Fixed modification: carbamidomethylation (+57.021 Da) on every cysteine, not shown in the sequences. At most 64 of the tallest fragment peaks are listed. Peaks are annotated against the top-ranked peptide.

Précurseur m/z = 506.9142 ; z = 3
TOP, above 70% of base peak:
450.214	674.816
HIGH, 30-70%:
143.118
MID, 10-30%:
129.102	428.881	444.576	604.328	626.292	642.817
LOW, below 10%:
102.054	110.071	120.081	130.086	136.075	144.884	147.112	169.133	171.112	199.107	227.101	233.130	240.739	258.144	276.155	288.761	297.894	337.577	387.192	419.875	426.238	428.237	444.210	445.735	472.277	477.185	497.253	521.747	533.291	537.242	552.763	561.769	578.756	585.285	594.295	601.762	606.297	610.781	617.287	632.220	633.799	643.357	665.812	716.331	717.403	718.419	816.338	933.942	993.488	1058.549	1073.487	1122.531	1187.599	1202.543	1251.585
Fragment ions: 102.054: E immonium, 129.102: y1-H2O, 130.086: y1-NH3, 143.118: a2, 147.112: y1, 171.112: b2, 199.107: internal PE-CO, 227.101: internal PE, 258.144: y2-H2O, 276.155: y2, 450.214: y11+++, 497.253: y8++, 533.291: y4, 552.763: y9-H2O++, 561.769: y9++, 594.295: y10-CH4SO++, 604.328: y5, 617.287: y10-H2O++, 626.292: y10++, 632.220: internal PEEM(ox)E, 642.817: y11-CH4SO++, 665.812: y11-H2O++, 674.816: y11++, 993.488: y8, 1122.531: y9, 1251.585: y10
Possible peptides:
- AVPEEM(ox)ELAKEEK | high
Modifications: oxidation on M6 | Precursor error: -5.0 ppm | Bond coverage: 8 of 12 | Protein: Dihydropyrimidine dehydrogenase [NADP(+)] (DPYD, Q12882) | Location: 372-384 | Organism: Homo sapiens | Observed mass: 1517.721 Da

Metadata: Sample origin: Homo sapiens. Digestion enzyme: trypsin. Precursor fragmentation: HCD.